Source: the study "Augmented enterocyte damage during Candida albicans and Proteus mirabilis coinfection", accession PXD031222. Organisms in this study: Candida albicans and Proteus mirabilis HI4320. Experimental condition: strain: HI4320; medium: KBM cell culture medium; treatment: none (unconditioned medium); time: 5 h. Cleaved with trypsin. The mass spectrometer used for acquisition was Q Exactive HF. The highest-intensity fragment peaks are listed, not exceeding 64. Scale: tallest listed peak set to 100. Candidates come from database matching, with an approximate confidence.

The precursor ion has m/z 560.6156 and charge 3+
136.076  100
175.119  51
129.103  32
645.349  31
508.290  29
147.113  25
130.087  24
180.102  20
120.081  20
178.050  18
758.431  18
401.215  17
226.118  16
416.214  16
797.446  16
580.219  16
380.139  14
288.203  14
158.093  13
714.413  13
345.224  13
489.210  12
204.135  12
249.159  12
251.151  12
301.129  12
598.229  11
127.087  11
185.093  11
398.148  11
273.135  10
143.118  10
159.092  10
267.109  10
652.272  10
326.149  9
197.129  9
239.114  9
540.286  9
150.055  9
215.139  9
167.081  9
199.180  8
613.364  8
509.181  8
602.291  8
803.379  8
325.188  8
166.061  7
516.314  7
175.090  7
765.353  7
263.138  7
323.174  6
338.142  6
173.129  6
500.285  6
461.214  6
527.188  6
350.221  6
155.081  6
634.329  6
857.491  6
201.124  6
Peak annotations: y1 +R (175.119), y2 +I (288.203), y3 +G (345.224), y4 +Y (508.290), y5 +H (645.349), y5²⁺ (323.174), y6 +L (758.431), y7 +V (857.491), b3 +EMH (398.148), b4 +E (527.188), b5 +A (598.229), y1-NH3 (158.093), b3-H2O (380.139), b4-H2O (509.181), b5-H2O (580.219), int(PQV) (325.188), int(VLH) (350.221), immonium Y (136.076)
Candidate peptides: {"EMHEAPQVLHYGIR": "high, 99%"}
Calculated mass: 1678.8250 Da | Mass error: +0.0 ppm | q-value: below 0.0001 | Organism: Proteus mirabilis | Observed mass: 1678.825 Da | Stretches of unproven order: E1-H3, P6-Q7